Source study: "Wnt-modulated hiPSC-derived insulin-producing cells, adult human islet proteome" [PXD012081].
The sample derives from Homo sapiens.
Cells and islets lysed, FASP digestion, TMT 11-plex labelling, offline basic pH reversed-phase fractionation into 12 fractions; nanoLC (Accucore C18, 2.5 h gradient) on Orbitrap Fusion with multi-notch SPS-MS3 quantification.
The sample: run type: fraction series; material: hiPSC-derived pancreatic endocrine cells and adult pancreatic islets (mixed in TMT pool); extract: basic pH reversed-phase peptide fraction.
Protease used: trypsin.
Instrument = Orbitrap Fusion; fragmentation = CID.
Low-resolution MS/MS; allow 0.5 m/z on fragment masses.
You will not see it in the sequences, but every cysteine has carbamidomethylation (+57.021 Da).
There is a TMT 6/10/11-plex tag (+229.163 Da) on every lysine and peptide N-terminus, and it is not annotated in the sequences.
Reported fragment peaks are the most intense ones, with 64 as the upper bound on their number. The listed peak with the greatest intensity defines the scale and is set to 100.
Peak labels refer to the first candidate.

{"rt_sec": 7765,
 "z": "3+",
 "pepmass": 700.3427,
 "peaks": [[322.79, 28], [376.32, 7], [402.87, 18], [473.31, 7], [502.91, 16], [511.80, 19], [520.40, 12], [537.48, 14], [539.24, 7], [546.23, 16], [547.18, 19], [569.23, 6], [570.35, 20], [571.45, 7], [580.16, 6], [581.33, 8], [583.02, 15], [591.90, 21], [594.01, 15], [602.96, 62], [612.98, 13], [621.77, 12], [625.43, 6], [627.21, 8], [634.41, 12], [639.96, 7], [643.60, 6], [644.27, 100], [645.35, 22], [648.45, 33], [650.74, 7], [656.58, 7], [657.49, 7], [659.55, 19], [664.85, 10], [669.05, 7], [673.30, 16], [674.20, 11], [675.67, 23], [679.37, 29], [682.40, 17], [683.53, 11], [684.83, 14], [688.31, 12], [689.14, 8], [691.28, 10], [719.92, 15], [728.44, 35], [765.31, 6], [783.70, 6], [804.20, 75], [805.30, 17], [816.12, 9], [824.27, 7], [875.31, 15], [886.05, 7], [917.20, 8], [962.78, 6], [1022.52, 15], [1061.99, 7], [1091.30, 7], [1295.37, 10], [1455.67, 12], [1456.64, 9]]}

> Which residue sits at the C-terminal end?
Residue: arginine (R).

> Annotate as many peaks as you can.
322.79 y6++ | 402.87 y7++ | 511.80 b7++ | 539.24 y9++ | 547.18 y5 | 570.35 b3 | 571.45 b3 isotope | 583.02 b8-H2O++ | 591.90 b8++ | 612.98 y10++ | 627.21 y6-NH3 | 644.27 y6 | 645.35 y6 isotope | 648.45 b9++ | 728.44 b5 or b10++ | 765.31 y13++ | 804.20 y7 | 805.30 y7 isotope | 962.78 b15++ | 1022.52 b7 | 1455.67 b10 | 1456.64 b10 isotope

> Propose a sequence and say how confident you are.
NLIGTFM[Oxidation]CICPPGM[Oxidation]AR
ID confidence: very high, 99%
Alternatives: none in contention

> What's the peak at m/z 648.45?
The ion observed at m/z 648.45 is b9++. It represents the first 9 residues (NLIGTFMCI), charge 2+.